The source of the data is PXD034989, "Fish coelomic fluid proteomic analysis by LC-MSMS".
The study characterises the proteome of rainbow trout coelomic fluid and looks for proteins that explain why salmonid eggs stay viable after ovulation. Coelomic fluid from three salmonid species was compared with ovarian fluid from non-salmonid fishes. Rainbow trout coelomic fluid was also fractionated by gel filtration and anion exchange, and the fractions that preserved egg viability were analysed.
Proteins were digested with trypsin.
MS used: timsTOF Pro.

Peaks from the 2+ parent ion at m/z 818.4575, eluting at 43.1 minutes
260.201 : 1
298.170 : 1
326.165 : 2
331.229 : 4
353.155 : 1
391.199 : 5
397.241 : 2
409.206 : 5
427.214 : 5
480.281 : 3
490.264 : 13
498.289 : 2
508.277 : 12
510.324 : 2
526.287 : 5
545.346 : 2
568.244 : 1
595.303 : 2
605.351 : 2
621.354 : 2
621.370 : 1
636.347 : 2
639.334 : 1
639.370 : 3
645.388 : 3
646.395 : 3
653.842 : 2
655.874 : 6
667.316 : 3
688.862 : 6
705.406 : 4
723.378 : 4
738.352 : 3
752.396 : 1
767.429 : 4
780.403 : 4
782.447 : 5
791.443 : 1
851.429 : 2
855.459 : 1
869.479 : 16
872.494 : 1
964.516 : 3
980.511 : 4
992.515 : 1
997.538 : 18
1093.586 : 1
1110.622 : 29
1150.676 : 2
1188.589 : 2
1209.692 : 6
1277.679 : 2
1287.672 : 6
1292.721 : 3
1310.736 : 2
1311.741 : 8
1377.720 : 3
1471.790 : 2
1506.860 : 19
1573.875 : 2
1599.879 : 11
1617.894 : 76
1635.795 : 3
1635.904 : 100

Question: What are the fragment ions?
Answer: 260.201 [y2], 326.165 [b3], 331.229 [y3], 353.155 [internal QSH], 397.241 [internal PVTV], 409.206 [b4-H2O], 427.214 [b4], 490.264 [y9-H2O++], 498.289 [a5], 508.277 [b5-H2O], 510.324 [internal PVTVL], 526.287 [b5], 595.303 [b11-NH3++], 605.351 [y11++], 621.354 [b6-H2O], 639.370 [b6], 645.388 [y6], 655.874 [y12++], 688.862 [b13++], 705.406 [y13++], 767.429 [b7], 782.447 [y7], 869.479 [y8], 980.511 [y9-NH3], 997.538 [y9], 1093.586 [y10-NH3], 1110.622 [y10], 1188.589 [b11-H2O], 1209.692 [y11], 1287.672 [b12-H2O], 1292.721 [y12-H2O], 1310.736 [y12], 1471.790 [b14-H2O], 1506.860 [y14], 1635.904 [precursor]

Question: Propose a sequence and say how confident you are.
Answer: EPVTVLQSHTNVALK, high, 99%

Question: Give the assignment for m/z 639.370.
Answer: m/z 639.370 is identified as b6, representing the first 6 residues (EPVTVL), charge 1+.

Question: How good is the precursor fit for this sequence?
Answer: The mass error is +0.8 ppm, as the calculated m/z is 818.4569.

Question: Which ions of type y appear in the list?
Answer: y2, y3, y6, y7, y8, y9, y10, y11, y12, y13 and y14.

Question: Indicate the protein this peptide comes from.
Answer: Transcobalamin-like C-terminal domain-containing protein (LOC101268953, A0A8C7QGX4, Oncorhynchus mykiss), residues 315 to 329 (other genes whose proteins hold it: 3).